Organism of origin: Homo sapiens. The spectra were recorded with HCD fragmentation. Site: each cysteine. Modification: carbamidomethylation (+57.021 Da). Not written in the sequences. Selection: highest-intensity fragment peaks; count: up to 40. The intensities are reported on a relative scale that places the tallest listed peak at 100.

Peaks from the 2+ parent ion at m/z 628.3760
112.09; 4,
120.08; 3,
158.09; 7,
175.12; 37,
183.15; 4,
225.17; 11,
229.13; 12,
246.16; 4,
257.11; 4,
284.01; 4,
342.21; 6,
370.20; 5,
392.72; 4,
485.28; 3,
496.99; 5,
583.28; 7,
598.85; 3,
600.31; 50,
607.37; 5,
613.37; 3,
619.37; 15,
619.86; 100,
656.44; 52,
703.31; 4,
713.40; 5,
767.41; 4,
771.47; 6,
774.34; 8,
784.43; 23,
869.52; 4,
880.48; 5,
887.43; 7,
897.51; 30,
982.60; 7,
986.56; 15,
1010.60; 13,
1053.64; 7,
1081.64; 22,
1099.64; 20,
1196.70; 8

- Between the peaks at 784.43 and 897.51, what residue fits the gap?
  Taking the difference yields 113.08, in agreement with leucine or isoleucine (L/I), residue mass 113.08.

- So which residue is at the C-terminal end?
  R, that is, arginine.

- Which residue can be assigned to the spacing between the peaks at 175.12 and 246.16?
  The observed gap, 71.04, agrees with the residue mass of alanine (A), 71.04.

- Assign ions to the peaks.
  175.12: y(1) +R | 246.16: y(2) +A | 656.44: y(6) | 771.47: y(7) +D | 986.56: y(9) +SQ | 1099.64: y(10) +I | 485.28: b(4) | 600.31: b(5) +D | 713.40: b(6) +L | 784.43: b(7) +A | 392.72: b(7)^2+ | 897.51: b(8) +L | 1010.60: b(9) +I | 1081.64: b(10) +A | 158.09: y(1)-NH3 | 229.13: y(2)-NH3 | 342.21: y(3)-NH3 | 583.28: b(5)-NH3 | 767.41: b(7)-NH3 | 880.48: b(8)-NH3 | 869.52: a(8) | 982.60: a(9) | 1053.64: a(10) | 619.37: p-H2O^2+ | 619.86: p-NH3^2+ | 112.09: immonium R-NH3

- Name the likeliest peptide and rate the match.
  RISQDLALIAR (firm)

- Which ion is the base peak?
  m/z 619.86 is due to p-NH3^2+, that is, the whole peptide after loss of ammonia.

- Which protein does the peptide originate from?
  Centrosomal protein of 170 kDa (CEP170, Q5SW79), residues 1304 to 1314 (not unique: other genes encoding it, 1).

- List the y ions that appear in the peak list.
  y1, y2, y6, y7, y9 and y10.

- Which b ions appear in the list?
  b4, b5, b6, b7, b8, b9 and b10.